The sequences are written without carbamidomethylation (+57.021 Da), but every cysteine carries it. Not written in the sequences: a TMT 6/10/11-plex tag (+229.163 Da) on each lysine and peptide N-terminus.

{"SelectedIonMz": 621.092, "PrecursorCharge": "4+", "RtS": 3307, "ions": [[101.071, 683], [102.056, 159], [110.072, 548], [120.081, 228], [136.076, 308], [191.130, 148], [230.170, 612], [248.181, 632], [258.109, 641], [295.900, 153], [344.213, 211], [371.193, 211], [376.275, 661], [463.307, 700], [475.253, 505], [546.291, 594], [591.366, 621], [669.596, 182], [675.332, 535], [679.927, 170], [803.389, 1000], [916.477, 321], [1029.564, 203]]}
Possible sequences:
* NMAEQIIQEIYSQIQSK | 99%
Theoretical neutral mass: 2480.3351 Da; Matched intensity: 79%; From protein: Transketolase (TKT, P29401); Location: 265-281; Precursor neutral mass: 2480.339 Da; Order not fixed by the main ion series: Q8-I14
Fragment ions: 101.071 imm(Q); 102.056 imm(E); 136.076 imm(Y); 230.170 whole tag; 258.109 internal EQ; 344.213 b(1); 371.193 internal EQI; 376.275 y(1); 463.307 y(2); 475.253 b(2); 546.291 b(3); 591.366 y(3); 675.332 b(4); 803.389 b(5); 916.477 b(6); 1029.564 b(7)

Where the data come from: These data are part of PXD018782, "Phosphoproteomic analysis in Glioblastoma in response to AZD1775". Sample origin: Homo sapiens. The protease here was trypsin. Fragmentation method: HCD.